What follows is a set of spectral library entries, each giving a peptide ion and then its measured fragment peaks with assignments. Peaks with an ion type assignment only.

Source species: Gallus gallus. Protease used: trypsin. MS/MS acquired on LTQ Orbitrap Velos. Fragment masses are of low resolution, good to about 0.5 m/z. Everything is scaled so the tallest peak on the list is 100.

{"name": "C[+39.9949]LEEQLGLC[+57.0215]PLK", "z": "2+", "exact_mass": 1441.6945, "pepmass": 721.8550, "Mz": [257.21, 357.24, 499.35, 515.27, 516.31, 517.36, 518.28, 630.44, 643.35, 669.48, 687.52, 688.35, 756.45, 757.53, 795.52, 800.61, 813.47, 814.59, 926.55, 928.69, 1086.65, 1296.80], "abundance": [2.3, 28.5, 7.0, 13.4, 2.0, 90.9, 2.3, 14.8, 25.4, 3.0, 100.0, 4.4, 66.5, 2.3, 2.0, 29.5, 51.9, 2.7, 66.1, 11.5, 33.7, 23.9], "ion": ["b2", "y3", "y4-H2O", "b4", "b4 isotope", "y4", "y4 isotope", "y5", "b5", "y6-H2O", "y6", "y6 isotope", "b6", "b6 isotope", "b7-H2O", "y7", "b7", "b7 isotope", "b8", "y8", "b9", "b11"]}
Conf.: 90%

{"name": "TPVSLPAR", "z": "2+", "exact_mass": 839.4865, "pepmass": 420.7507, "Mz": [171.22, 199.19, 343.38, 370.30, 439.38, 456.50, 543.42, 544.33, 642.58, 643.75], "abundance": [8.6, 16.0, 57.1, 64.6, 7.8, 29.8, 100.0, 19.8, 42.7, 17.9], "ion": ["a2", "b2", "y3", "y7^2", "y4-NH3", "y4", "y5", "y5 isotope", "y6", "y6 isotope"]}
Conf.: 95%

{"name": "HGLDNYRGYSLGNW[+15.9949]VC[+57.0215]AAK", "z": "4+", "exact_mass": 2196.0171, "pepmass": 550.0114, "Mz": [272.12, 289.06, 423.27, 428.81, 449.28, 450.25, 519.19, 520.26, 582.43, 639.18, 667.74, 682.29, 724.74, 825.53], "abundance": [7.0, 10.3, 9.4, 8.1, 61.5, 20.3, 44.8, 16.4, 39.5, 75.5, 64.9, 6.9, 100.0, 24.6], "ion": ["y3-NH3", "y3", "b4", "b7^2", "y4", "y4 isotope", "b5-H2O", "b5-H2O isotope", "b10^2", "b11^2", "b12^2", "b6-H2O", "b13^2", "b14^2"]}
Conf.: 90%

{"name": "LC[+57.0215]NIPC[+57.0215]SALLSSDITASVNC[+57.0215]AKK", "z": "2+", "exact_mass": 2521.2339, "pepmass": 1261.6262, "Mz": [388.28, 473.40, 501.35, 603.45, 620.41, 806.69, 807.88, 877.68, 978.66, 1011.72, 1012.64, 1029.81, 1091.81, 1092.82, 1142.76, 1143.86, 1206.85, 1208.03, 1293.84, 1380.88, 1381.94, 1494.00, 1495.12, 1607.20, 1608.25, 1678.14], "abundance": [10.9, 9.3, 16.0, 11.7, 10.1, 18.8, 10.1, 19.3, 46.8, 81.0, 100.0, 19.2, 34.4, 19.6, 32.6, 28.0, 23.3, 12.3, 23.5, 93.6, 51.1, 55.3, 22.0, 41.5, 11.7, 17.3], "ion": ["b3", "a4", "b4", "y5-NH3", "y5", "y7", "y7 isotope", "y8", "y9", "b9-H2O or y19^2", "b9-NH3", "b9", "y10", "y10 isotope", "b10", "b10 isotope", "y11", "y11 isotope", "y12", "y13", "y13 isotope", "y14", "y14 isotope", "y15", "y15 isotope", "y16"]}
Conf.: 99%